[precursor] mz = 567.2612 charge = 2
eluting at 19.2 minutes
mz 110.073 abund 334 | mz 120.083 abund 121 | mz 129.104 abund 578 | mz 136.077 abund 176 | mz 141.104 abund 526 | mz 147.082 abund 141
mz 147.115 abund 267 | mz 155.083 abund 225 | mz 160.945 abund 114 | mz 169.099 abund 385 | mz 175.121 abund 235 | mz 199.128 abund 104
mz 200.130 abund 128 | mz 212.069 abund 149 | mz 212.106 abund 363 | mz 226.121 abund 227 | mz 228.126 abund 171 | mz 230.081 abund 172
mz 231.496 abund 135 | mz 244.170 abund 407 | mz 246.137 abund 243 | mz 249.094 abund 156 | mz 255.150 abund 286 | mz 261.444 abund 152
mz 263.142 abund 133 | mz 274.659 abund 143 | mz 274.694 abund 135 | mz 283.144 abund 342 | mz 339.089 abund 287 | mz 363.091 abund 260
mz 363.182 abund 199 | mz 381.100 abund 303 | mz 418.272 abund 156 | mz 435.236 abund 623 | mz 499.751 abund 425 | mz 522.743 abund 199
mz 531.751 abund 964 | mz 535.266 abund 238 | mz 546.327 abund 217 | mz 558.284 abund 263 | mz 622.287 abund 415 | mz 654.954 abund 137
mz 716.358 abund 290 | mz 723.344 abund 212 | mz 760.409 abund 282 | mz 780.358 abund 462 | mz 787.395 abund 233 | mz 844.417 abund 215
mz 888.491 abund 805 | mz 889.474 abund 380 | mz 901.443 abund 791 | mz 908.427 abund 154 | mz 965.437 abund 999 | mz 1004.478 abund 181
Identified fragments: a2 141.104; b2 169.099; y1 175.121; int(PGG) 212.106; b3 226.121; a4 255.150; b4 283.144; y11-CH4SO(2+) 499.751; y11-H2O(2+) 522.743; y11(2+) 531.751; precursor-CH4SO(2+) 535.266; y5-CH4SO 558.284; y5 622.287; y7-CH4SO 716.358; y7 780.358; y8-CH4SO 787.395; y9-CH4SO 844.417; y10-CH4SO 901.443; y9 908.427; y10 965.437
Possible identities:
1. APGGAGTGGM[Oxidation]WR [0.98]
Modified residues: oxidation on M10; Theoretical neutral mass: 1132.5084 Da; Precursor error: -0.5 ppm; Intensity explained: 49%; Backbone bonds with an ion: 7 of 11; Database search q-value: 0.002; Protein match: Protein transport protein Sec61 subunit beta (Sec61beta, Q7JZN0); Residues: 50-61; Organism: Drosophila melanogaster; Neutral mass: 1132.508 Da; Order not fixed by the main ion series: G6-T7, G8-W11

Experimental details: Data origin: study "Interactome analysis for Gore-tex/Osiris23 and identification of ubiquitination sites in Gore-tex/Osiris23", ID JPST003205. Derived from Drosophila melanogaster. Sample conditions: strain: Schneider 2 (S2) cells; material: cultured cells; medium: Sf-900II serum-free medium. Proteins were proteolysed with trypsin.